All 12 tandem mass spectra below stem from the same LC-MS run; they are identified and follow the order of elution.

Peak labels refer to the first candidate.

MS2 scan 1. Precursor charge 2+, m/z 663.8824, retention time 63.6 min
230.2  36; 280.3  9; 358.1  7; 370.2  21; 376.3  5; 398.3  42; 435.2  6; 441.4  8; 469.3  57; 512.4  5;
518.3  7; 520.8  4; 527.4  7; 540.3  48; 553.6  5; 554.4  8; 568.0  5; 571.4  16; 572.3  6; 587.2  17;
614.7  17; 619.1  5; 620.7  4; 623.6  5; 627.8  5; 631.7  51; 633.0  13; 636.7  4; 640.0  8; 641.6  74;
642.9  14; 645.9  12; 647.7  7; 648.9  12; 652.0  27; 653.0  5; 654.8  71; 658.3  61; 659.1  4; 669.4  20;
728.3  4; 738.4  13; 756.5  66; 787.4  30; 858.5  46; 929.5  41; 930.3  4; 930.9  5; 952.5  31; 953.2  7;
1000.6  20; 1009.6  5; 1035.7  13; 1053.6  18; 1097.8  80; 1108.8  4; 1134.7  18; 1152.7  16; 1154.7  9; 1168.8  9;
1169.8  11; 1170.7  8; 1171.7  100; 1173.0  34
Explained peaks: 571.4 = y5, 658.3 = y6, 787.4 = y7, 858.5 = y8, 929.5 = y9, 1000.6 = y10, 398.3 = b2, 469.3 = b3, 540.3 = b4, 669.4 = b5, 756.5 = b6, 952.5 = b8, 1053.6 = b9, 1152.7 = b10, 358.1 = y3-NH3, 554.4 = y5-NH3, 738.4 = b6-H2O, 1035.7 = b9-H2O, 1134.7 = b10-H2O, 370.2 = a2, 441.4 = a3, 512.4 = a4, 728.3 = a6, 654.8 = p-H2O++, 572.3 = y5 iso1, 659.1 = y6 iso1
Proposed sequence: [+229.1629]-PAAAESPVTVR (secure, 99%)

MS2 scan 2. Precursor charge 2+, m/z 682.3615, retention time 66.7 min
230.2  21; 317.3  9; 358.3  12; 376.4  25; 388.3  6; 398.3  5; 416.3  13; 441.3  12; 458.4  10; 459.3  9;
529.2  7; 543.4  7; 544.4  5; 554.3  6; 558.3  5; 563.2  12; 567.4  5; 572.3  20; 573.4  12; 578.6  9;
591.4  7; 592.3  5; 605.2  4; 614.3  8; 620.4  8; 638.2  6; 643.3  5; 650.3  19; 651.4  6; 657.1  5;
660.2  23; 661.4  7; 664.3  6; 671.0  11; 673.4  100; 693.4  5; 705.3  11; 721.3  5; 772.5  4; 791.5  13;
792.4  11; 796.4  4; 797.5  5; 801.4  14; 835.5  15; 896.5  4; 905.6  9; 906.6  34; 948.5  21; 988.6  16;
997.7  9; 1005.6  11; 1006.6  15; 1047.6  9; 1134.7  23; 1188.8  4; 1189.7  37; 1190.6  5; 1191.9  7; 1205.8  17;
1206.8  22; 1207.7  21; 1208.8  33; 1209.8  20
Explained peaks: 458.4 = y4, 529.2 = y5, 643.3 = y6, 801.4 = y8, 948.5 = y9, 1047.6 = y10, 317.3 = b1, 416.3 = b2, 563.2 = b3, 620.4 = b4, 721.3 = b5, 835.5 = b6, 906.6 = b7, 1189.7 = b10, 441.3 = y4-NH3, 398.3 = b2-H2O, 388.3 = a2, 693.4 = a5, 673.4 = p-H2O++, 1190.6 = b10 iso1
Proposed sequence: [+229.1629]-SVFGTNAPADR (secure, 99%)

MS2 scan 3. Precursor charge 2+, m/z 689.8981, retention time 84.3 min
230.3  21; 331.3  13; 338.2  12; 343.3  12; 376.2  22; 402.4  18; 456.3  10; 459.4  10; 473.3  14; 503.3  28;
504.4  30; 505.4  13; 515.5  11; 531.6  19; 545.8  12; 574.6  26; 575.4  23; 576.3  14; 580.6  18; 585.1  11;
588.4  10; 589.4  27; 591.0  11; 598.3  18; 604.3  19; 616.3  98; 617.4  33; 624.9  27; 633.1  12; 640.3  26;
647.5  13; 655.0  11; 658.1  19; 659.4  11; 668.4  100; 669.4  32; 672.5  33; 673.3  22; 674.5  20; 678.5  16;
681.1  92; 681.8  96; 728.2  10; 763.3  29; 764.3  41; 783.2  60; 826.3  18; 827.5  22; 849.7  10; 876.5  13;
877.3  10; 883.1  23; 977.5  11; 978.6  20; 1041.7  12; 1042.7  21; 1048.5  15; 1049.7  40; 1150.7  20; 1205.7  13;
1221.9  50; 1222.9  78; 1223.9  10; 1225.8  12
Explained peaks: 338.2 = y2, 763.3 = y6, 876.5 = y7, 977.5 = y8, 1048.5 = y9, 331.3 = b1, 402.4 = b2, 503.3 = b3, 616.3 = b4, 826.3 = b6, 1041.7 = b8, 598.3 = b4-H2O, 588.4 = a4, 681.1 = p-H2O++, 681.8 = p-NH3++, 617.4 = b4 iso1
Proposed sequence: [+229.1629]-TATLPITNYR (secure, 99%)

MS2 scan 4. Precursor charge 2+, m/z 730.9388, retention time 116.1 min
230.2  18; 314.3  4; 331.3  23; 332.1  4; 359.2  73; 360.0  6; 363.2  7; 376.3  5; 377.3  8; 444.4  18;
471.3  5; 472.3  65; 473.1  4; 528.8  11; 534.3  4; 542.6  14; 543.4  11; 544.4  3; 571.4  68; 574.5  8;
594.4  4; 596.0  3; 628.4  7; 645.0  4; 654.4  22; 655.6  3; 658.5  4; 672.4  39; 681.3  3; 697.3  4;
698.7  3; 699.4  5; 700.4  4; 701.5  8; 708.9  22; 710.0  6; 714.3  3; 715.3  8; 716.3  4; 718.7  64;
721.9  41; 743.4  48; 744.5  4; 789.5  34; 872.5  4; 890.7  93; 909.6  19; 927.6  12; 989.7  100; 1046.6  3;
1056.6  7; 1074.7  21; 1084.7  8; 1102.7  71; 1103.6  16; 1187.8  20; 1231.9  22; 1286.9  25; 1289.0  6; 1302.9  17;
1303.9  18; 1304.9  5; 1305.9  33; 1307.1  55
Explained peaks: 534.3 = y4, 718.7 = y6, 789.5 = y7, 890.7 = y8, 989.7 = y9, 1102.7 = y10, 359.2 = b1, 472.3 = b2, 571.4 = b3, 672.4 = b4, 743.4 = b5, 927.6 = b7, 1074.7 = b8, 1187.8 = b9, 1286.9 = b10, 701.5 = y6-NH3, 872.5 = y8-H2O, 1084.7 = y10-H2O, 654.4 = b4-H2O, 909.6 = b7-H2O, 1056.6 = b8-H2O, 331.3 = a1, 444.4 = a2, 1046.6 = a8, 721.9 = p-H2O++, 473.1 = b2 iso1, 744.5 = b5 iso1, 1103.6 = y10 iso1
Proposed sequence: [+229.1629]-Q[+0.9840]IVTAPSFLVR (secure, 99%)

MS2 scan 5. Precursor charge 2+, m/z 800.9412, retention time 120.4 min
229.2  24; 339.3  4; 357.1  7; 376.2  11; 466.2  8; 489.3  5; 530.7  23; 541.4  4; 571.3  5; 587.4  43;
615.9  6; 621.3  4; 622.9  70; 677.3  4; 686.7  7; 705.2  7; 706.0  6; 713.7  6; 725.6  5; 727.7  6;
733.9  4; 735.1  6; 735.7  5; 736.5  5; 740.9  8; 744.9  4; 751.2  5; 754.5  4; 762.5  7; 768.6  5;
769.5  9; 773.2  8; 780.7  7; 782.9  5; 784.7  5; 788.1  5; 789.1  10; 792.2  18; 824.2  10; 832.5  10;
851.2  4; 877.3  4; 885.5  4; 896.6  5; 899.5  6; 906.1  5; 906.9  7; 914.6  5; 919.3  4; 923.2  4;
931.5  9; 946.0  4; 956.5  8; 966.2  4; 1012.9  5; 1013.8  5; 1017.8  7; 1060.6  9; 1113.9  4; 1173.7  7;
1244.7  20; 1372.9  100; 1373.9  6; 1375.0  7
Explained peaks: 229.2 = y2, 357.1 = y3, 541.4 = y5, 769.5 = y7, 832.5 = b7, 931.5 = b8, 1060.6 = b9, 1173.7 = b10, 1244.7 = b11, 1372.9 = b12, 339.3 = y3-H2O, 571.3 = b4-H2O, 792.2 = p-H2O++, 1373.9 = b12 iso1
Proposed sequence: [+229.1629]-SNASGSVVELAQPL (secure, 99%)

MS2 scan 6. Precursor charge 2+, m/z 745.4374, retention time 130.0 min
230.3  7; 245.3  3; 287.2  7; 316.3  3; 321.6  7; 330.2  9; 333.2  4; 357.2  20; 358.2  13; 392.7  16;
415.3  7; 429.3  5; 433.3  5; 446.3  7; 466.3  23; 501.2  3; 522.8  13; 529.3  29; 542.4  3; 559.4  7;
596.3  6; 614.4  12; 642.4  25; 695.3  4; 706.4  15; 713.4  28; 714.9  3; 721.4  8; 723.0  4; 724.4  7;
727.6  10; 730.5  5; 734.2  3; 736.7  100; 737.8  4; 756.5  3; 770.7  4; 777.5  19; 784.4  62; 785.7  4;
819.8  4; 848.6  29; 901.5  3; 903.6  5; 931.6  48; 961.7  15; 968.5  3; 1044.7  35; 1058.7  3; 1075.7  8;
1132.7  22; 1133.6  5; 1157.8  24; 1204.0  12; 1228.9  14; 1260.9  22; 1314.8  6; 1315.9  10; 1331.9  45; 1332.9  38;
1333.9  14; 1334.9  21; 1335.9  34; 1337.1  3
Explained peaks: 333.2 = y3, 446.3 = y4, 559.4 = y5, 706.4 = y6, 777.5 = y7, 848.6 = y8, 961.7 = y9, 1075.7 = y10, 1132.7 = y11, 287.2 = b1, 415.3 = b3, 529.3 = b4, 642.4 = b5, 713.4 = b6, 784.4 = b7, 931.6 = b8, 1044.7 = b9, 1157.8 = b10, 1228.9 = b11, 1315.9 = b12, 316.3 = y3-NH3, 429.3 = y4-NH3, 542.4 = y5-NH3, 1058.7 = y10-NH3, 330.2 = a2, 614.4 = a5, 756.5 = a7, 903.6 = a8, 736.7 = p-H2O++, 1133.6 = y11 iso1
Proposed sequence: [+229.1629]-GAGNLAAFLLASR (secure, 99%)

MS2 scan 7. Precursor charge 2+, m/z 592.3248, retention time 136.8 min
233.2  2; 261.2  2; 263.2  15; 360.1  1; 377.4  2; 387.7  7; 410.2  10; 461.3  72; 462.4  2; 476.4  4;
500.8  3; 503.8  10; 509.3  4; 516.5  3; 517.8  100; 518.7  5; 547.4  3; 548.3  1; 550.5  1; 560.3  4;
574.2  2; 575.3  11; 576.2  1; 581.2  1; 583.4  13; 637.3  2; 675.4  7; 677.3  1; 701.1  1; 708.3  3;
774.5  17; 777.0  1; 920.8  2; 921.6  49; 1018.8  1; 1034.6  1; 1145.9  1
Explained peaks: 263.2 = y2, 410.2 = y3, 509.3 = y4, 708.3 = y6, 476.4 = b2, 547.4 = b3, 675.4 = b4, 774.5 = b5, 921.6 = b6, 1034.6 = b7, 583.4 = p-H2O++, 548.3 = b3 iso1
Proposed sequence: [+229.1629]-FVAQVM[+15.9949]IM (secure, 99%)

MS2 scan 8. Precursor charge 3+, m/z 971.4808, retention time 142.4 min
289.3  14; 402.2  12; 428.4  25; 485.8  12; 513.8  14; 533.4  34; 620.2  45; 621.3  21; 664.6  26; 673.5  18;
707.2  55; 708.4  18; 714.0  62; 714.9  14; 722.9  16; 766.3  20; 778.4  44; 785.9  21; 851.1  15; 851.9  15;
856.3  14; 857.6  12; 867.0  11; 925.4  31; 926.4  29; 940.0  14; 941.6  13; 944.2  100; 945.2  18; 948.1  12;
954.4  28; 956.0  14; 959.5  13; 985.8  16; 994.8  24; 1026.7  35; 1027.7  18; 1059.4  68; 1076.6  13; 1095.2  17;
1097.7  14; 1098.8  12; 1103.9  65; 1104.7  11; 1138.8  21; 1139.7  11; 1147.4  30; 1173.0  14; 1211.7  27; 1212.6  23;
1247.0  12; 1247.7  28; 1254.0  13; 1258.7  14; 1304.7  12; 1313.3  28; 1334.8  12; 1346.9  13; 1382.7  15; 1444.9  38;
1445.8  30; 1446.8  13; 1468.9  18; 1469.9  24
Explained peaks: 289.3 = y2, 402.2 = y3, 533.4 = y4, 620.2 = y5, 707.2 = y6, 778.4 = y7, 925.4 = y8, 1026.7 = y9, 513.8 = y9++, 1097.7 = y10, 1211.7 = y11, 1468.9 = y14, 428.4 = b2, 857.6 = b6, 1258.7 = b10, 1444.9 = b12, 766.3 = b13++, 851.9 = b15++, 944.2 = b17++, 994.8 = b18++, 1103.9 = b20++, 1147.4 = b21++, 1059.4 = b19-H2O++, 621.3 = y5 iso1, 708.4 = y6 iso1, 1098.8 = y10 iso1, 1212.6 = y11 iso1, 1445.8 = b12 iso1
Proposed sequence: [+229.1629]-VVGPN[+0.9840]C[+57.0215]LGC[+57.0215]ASVSGLNATFASSMINR (probable, 90%)

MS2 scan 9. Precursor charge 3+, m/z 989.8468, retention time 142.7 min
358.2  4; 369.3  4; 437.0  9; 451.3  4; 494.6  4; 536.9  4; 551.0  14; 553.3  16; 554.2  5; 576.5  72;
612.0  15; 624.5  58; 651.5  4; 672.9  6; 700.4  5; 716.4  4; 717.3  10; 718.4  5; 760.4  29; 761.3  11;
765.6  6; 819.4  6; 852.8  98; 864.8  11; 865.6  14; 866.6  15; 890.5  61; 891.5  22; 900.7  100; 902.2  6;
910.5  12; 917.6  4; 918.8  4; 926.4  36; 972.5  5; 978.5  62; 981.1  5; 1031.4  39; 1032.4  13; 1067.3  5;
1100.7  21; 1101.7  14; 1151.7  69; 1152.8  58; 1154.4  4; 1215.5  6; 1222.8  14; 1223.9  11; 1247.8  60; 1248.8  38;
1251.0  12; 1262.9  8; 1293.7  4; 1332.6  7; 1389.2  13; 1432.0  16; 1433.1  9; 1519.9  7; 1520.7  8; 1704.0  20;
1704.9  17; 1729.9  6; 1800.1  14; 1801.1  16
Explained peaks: 451.3 = y3, 651.5 = y5, 765.6 = y6, 866.6 = y7, 890.5 = b6, 1100.7 = b8, 551.0 = b8++, 1247.8 = b9, 624.5 = b9++, 1432.0 = b11, 1800.1 = b15, 900.7 = b15++, 891.5 = b6 iso1, 1248.8 = b9 iso1, 1433.1 = b11 iso1, 1801.1 = b15 iso1
Proposed sequence: [+229.1629]-FNQVTAPLFPSPEAAPGM[+15.9949]TNEAYLR as its M+1 isotope (probable, 85%)

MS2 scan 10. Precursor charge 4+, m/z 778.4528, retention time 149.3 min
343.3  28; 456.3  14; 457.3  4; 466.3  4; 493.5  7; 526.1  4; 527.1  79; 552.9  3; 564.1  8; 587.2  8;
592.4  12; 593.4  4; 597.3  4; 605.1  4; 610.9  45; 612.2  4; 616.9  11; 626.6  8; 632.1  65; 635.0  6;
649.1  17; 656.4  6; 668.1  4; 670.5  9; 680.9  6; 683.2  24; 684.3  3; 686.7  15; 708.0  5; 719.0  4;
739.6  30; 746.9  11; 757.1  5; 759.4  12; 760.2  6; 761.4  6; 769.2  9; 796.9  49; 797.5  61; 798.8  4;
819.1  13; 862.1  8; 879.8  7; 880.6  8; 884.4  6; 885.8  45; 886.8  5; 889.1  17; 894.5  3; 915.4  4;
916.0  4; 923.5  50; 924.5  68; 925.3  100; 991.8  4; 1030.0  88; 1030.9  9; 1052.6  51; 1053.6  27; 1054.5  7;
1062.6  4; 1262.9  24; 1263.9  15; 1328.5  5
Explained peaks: 343.3 = y3, 456.3 = y4, 656.4 = y6, 884.4 = y8, 1052.6 = y10, 1262.9 = y12, 632.1 = y12++, 759.4 = y15++, 626.6 = b10++, 683.2 = b11++, 739.6 = b12++, 796.9 = b13++, 889.1 = b15++, 924.5 = b16++, 1030.0 = b18++, 527.1 = y10++ or y5, 457.3 = y4 iso1, 1053.6 = y10 iso1, 1263.9 = y12 iso1
Proposed sequence: [+229.1629]-STRPVTLGPLLLDPSAPIPADLEALPAR as its M+1 isotope (probable, 90%)

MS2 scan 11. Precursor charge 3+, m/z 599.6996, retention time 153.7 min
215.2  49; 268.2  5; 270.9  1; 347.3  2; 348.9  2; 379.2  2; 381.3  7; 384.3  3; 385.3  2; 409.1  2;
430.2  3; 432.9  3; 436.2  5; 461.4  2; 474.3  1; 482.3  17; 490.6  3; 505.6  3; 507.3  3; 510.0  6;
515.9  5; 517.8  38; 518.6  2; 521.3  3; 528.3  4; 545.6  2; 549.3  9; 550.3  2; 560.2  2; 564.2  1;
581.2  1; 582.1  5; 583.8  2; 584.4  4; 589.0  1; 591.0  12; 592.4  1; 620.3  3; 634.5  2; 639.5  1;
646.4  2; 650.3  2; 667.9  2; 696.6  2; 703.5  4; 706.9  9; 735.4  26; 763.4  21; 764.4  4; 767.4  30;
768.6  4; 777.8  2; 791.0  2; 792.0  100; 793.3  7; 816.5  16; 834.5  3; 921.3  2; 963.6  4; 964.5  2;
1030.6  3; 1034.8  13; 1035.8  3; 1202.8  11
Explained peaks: 215.2 = y2, 763.4 = y8, 834.5 = y9, 1030.6 = y11, 767.4 = b7, 963.6 = b9, 482.3 = b9++, 517.8 = b10++, 1202.8 = b12, 650.3 = b13++, 706.9 = b14++, 735.4 = b15++, 792.0 = b16++, 764.4 = y8 iso1, 768.6 = b7 iso1, 964.5 = b9 iso1
Proposed sequence: [+229.1629]-AAAPVGAPVAPAPIGLPV (probable, 90%)

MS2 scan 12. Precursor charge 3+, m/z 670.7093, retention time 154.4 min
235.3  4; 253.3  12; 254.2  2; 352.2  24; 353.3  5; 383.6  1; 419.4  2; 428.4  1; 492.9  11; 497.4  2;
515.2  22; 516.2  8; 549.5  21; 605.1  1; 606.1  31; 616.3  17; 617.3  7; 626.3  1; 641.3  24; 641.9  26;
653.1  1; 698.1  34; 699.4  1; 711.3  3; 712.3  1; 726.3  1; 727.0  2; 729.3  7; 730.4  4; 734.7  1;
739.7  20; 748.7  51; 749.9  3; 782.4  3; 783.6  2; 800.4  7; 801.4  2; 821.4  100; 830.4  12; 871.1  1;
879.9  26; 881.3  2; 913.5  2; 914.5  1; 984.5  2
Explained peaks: 253.3 = y2, 352.2 = y3, 515.2 = y4, 616.3 = y5, 729.3 = y6, 800.4 = y7, 913.5 = y8, 984.5 = b8, 492.9 = b8++, 549.5 = b9++, 606.1 = b10++, 641.3 = b11++, 698.1 = b12++, 748.7 = b13++, 830.4 = b14++, 879.9 = b15++, 782.4 = y7-H2O, 821.4 = b14-H2O++, 353.3 = y3 iso1, 516.2 = y4 iso1, 617.3 = y5 iso1, 730.4 = y6 iso1, 783.6 = y7-H2O iso1, 801.4 = y7 iso1, 914.5 = y8 iso1
Proposed sequence: [+229.1629]-APVQ[+0.9840]ASAELLALTYVPH (probable, 95%)

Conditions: Biological source: Paratrimastix pyriformis. The sample: material: cells; tmt channels: differential centrifugation subcellular fractions (LOPIT). Proteolysis was carried out with trypsin. Mass spectrometer Orbitrap Fusion, fragmentation CID. Fragment tolerance: 0.5 m/z.